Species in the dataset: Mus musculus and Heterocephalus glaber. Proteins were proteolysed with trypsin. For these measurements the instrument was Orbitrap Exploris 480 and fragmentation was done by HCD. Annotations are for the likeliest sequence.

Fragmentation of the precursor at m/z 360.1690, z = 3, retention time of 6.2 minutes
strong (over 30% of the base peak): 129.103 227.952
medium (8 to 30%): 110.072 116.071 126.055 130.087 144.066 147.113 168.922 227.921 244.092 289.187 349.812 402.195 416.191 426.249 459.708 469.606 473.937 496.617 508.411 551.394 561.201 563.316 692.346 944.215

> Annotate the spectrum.
110.07 immonium H
116.07 a1
129.10 y1-H2O
130.09 y1-NH3
144.07 b1
147.11 y1
244.09 internal NE
289.19 y3
402.20 y7-H2O²⁺
426.25 y4
459.71 y8-NH3²⁺
563.32 y5
692.35 y6

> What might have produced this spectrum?
- [+42.0106]-TNEEHHAAK (99%)

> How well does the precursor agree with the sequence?
Error in ppm: +1.1 (calculated m/z 360.1686).

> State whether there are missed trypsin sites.
No, none.